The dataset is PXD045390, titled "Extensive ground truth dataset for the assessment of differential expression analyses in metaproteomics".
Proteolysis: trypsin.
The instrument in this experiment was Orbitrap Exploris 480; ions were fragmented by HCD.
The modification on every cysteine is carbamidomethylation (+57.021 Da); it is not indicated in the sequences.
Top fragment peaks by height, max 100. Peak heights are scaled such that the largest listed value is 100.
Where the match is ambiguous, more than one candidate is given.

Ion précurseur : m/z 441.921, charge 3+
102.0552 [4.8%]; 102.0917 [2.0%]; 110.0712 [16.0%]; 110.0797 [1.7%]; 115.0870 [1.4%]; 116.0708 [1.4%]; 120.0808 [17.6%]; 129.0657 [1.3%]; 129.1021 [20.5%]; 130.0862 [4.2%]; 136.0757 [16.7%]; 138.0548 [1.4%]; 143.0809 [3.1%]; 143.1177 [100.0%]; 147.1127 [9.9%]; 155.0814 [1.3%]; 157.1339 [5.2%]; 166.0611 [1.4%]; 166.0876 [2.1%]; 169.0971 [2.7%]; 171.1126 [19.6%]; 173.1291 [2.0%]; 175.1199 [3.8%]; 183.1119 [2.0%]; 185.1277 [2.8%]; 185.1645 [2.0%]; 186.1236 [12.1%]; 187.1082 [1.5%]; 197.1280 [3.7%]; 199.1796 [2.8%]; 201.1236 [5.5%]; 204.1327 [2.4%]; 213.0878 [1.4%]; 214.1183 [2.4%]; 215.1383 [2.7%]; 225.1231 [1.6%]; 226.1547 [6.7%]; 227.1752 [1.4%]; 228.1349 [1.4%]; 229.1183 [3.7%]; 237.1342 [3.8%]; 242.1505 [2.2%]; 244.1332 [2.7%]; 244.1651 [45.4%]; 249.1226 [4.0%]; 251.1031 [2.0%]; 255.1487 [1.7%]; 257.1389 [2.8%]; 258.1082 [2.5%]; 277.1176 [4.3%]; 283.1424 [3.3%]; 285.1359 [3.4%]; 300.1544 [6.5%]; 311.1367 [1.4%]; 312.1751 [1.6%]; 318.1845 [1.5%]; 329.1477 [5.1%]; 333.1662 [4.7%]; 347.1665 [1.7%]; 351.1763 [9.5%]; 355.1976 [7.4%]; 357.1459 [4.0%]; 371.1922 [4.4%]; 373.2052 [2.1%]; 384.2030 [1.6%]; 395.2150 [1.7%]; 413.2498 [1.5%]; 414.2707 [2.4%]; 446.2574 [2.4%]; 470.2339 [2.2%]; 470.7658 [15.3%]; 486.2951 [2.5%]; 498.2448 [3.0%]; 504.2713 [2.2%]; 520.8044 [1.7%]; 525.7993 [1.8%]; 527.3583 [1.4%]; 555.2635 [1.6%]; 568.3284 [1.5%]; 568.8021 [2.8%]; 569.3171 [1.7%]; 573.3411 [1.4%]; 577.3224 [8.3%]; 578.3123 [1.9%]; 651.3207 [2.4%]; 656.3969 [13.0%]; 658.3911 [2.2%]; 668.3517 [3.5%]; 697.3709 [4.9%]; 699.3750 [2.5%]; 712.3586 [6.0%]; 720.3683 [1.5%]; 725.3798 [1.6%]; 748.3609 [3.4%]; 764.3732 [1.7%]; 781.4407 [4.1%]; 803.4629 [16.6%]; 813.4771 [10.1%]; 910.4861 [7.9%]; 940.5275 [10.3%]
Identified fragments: 147.1127 y1, 244.1651 y2, 373.2052 y3, 187.1082 y3^2, 486.2951 y4, 656.3969 y6, 803.4629 y7, 940.5275 y8, 470.7658 y8^2, 577.3224 y10^2, 171.1126 b2, 668.3517 b6, 725.3798 b7, 129.1021 y1-H2O, 130.0862 y1-NH3, 226.1547 y2-H2O, 355.1976 y3-H2O, 568.8021 y10-NH3^2, 651.3207 b6-NH3, 143.1177 a2, 186.1236 NV-CO internal, 199.1796 LI-CO internal, 214.1183 NV internal, 227.1752 LI internal, 228.1349 LN internal, 237.1342 VH internal, 257.1389 HF-CO internal, 285.1359 HF internal, 351.1763 NVH internal, 384.2030 VHF internal, 498.2448 NVHF internal, 102.0552 immonium E, 110.0712 immonium H, 120.0808 immonium F
Peptide call: GLNVHFGLIEPK
Certainty: confident
Theoretical neutral mass: 1322.7347 Da | Intensity explained: 65% | Bond coverage: 9 of 11 | Neutral mass: 1322.741 Da | Order taken from the database: G1-L2, N3-V4